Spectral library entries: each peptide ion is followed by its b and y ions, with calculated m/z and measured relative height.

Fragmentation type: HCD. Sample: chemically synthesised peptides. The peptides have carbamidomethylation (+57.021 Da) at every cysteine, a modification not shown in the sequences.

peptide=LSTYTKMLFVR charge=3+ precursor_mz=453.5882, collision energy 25
175.119 -- 30 = y1
201.123 -- 136 = b2
211.132 -- 5 = y3++
267.674 -- 5 = y4++
274.187 -- 23 = y2
302.171 -- 3 = b3
333.194 -- 8 = y5++
347.692 -- 3 = b6++
397.241 -- 27 = y6++
413.212 -- 2 = b7++
421.256 -- 117 = y3
447.765 -- 104 = y7++
465.234 -- 2 = b4
529.297 -- 191 = y8++
534.340 -- 99 = y4
543.289 -- 1 = b9++
566.282 -- 3 = b5
579.821 -- 655 = y9++
592.823 -- 2 = b10++
623.337 -- 999 = y10++
665.380 -- 147 = y5
694.377 -- 7 = b6
793.475 -- 56 = y6
825.417 -- 19 = b7
894.523 -- 72 = y7
938.502 -- 2 = b8
1057.586 -- 12 = y8

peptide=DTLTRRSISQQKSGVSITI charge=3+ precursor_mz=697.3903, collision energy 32
132.102 -- 203 = y1
217.082 -- 24 = b2
233.150 -- 999 = y2
346.234 -- 15 = y3
372.212 -- 15 = b6++
415.728 -- 6 = b7++
472.270 -- 22 = b8++
515.786 -- 14 = b9++
579.815 -- 63 = b10++
587.315 -- 49 = b5
643.844 -- 186 = b11++
676.388 -- 15 = y7
707.892 -- 123 = b12++
743.416 -- 31 = b6
751.408 -- 69 = b13++
779.918 -- 104 = b14++
829.453 -- 190 = b15++
830.448 -- 99 = b7
872.969 -- 270 = b16++
929.511 -- 234 = b17++
980.035 -- 48 = b18++

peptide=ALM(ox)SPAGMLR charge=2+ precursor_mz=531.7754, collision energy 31
175.119 -- 67 = y1
185.128 -- 217 = b2
288.203 -- 36 = y2
322.681 -- 131 = y6++
332.164 -- 156 = b3
366.197 -- 8 = y7++
419.196 -- 33 = b4
419.243 -- 17 = y3
439.715 -- 62 = y8++
476.265 -- 95 = y4
496.257 -- 29 = y9++
547.302 -- 109 = y5
644.355 -- 999 = y6
731.387 -- 971 = y7
878.422 -- 366 = y8

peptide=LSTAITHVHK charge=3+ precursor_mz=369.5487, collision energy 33
147.113 -- 354 = y1
201.123 -- 230 = b2
260.653 -- 44 = y4++
284.172 -- 762 = y2
302.171 -- 79 = b3
311.177 -- 139 = y5++
367.719 -- 197 = y6++
383.240 -- 275 = y3
403.238 -- 281 = y7++
453.761 -- 104 = y8++
497.277 -- 109 = y9++
520.299 -- 326 = y4
621.347 -- 999 = y5
734.431 -- 439 = y6
805.468 -- 476 = y7